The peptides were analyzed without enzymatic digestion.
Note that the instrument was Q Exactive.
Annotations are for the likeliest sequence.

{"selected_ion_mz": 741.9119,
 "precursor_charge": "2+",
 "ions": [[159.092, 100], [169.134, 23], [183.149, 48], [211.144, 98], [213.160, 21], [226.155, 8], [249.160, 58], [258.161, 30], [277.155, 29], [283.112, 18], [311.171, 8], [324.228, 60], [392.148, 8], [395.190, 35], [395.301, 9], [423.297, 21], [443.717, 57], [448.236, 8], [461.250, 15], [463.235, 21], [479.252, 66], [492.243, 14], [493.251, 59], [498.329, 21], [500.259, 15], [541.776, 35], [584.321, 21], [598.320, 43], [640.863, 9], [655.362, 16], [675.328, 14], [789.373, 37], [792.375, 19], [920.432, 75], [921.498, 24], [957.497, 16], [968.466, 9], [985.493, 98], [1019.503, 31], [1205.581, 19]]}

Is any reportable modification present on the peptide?
Yes, the peptide bears oxidation on M1.

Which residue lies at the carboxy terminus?
The residue is glycine (G).

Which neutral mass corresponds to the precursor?
The expression (m/z − 1.00728) × 2 evaluates to 1481.809 Da.

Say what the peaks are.
y5 498.33, b5 675.33, b6 789.37, b6²⁺ 395.19, b7²⁺ 443.72, b8 985.49, b8²⁺ 493.25, b9²⁺ 541.78, b10²⁺ 598.32, b8-CH4SO 921.50, b8-NH3 968.47, a2 283.11, a8 957.50, int NPV 311.17, int PLI 324.23, int VPLI 423.30

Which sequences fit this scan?
#1 M(ox)YKVHNPVPLIVG 0.99

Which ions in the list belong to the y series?
y5.